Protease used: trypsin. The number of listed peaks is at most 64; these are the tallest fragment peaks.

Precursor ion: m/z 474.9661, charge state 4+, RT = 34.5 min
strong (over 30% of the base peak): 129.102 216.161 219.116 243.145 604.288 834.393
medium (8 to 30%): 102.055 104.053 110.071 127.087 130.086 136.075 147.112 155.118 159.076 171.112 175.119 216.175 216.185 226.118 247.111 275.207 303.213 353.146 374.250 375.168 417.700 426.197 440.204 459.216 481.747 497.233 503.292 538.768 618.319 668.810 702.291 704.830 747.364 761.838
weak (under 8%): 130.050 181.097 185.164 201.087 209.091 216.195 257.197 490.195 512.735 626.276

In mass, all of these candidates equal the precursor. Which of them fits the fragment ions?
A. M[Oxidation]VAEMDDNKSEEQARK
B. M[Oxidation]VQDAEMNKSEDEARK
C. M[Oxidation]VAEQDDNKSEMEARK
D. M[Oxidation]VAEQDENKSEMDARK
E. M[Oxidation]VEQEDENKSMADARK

B (M[Oxidation]VQDAEMNKSEDEARK).

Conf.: 99%
Peak labels: 147.112 = y1, 303.213 = y2, 374.250 = y3, 503.292 = y4, 618.319 = y5, 747.364 = y6, 834.393 = y7, 417.700 = y7^2+, 481.747 = y8^2+, 538.768 = y9^2+, 604.288 = y10^2+, 668.810 = y11^2+, 761.838 = y13^2+, 247.111 = b2, 375.168 = b3, 490.195 = b4, 129.102 = y1-H2O, 130.086 = y1-NH3, 243.145 = y4-H2O^2+, 426.197 = b4-CH4SO, 497.233 = b5-CH4SO, 626.276 = b6-CH4SO, 219.116 = a2, 201.087 = internal AE, 459.216 = internal NKSE, 102.055 = immonium E, 104.053 = immonium M